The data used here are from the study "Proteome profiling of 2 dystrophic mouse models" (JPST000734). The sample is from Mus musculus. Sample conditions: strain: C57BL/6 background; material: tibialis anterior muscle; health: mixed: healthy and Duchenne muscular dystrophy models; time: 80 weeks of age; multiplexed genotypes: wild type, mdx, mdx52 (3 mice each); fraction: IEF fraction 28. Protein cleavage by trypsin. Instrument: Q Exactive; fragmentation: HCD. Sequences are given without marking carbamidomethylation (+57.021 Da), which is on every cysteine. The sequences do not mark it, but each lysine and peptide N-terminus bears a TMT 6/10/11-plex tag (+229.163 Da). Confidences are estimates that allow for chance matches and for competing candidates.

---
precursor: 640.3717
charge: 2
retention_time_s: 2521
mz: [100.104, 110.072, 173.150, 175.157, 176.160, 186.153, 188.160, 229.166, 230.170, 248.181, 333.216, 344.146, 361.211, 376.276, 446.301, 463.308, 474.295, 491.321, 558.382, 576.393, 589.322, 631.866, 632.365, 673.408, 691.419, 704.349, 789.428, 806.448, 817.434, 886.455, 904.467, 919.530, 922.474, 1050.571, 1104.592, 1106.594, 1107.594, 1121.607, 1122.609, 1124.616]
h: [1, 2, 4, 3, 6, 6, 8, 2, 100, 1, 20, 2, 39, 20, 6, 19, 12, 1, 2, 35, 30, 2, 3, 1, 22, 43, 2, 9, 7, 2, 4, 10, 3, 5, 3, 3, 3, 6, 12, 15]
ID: MIDDLSK, 0.99
Modified residues: only the fixed ones; Molecular formula: C50[13C]8H100N10[15N]2O17S; Theoretical neutral mass: 1278.7259 Da; Explained intensity: 80%; Bond coverage: 6 of 6; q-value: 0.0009; From protein: Ryanodine receptor 1 (Ryr1, E9PZQ0); Measured neutral mass: 1278.729 Da
Ion assignments: whole tag at 230.170, a1 at 333.216, internal IDD at 344.146, b1 at 361.211, y1 at 376.276, a2 at 446.301, y2 at 463.308, b2 at 474.295, y3-H2O at 558.382, y3 at 576.393, b3 at 589.322, y4-H2O at 673.408, y4 at 691.419, b4 at 704.349, y5 at 806.448, b5 at 817.434, b6-H2O at 886.455, b6 at 904.467, y6 at 919.530